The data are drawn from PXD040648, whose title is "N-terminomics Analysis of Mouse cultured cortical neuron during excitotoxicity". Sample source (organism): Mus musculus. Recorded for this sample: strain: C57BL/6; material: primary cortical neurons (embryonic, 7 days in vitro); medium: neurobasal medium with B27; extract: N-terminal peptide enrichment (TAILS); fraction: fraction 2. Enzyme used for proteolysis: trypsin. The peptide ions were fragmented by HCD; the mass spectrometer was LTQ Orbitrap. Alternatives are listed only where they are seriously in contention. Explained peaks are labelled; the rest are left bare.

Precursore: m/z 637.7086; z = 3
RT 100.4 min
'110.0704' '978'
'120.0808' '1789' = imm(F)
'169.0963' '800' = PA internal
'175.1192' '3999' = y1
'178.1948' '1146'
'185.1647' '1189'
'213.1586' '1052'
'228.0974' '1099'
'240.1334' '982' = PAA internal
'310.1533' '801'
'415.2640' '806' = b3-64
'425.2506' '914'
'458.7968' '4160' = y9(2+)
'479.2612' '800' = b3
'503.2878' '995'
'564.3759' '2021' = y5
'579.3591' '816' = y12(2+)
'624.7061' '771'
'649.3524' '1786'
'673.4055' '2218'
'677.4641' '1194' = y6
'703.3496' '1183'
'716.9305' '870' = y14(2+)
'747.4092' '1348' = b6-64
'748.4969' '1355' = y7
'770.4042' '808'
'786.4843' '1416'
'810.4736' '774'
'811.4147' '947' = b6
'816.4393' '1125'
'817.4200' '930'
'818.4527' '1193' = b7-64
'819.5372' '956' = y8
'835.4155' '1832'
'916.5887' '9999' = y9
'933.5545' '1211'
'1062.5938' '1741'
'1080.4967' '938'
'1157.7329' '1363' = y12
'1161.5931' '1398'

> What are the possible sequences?
[+32.0564]-M[+15.9949]LWFQGAIPAAIASAK[+32.0564]R, good, 90%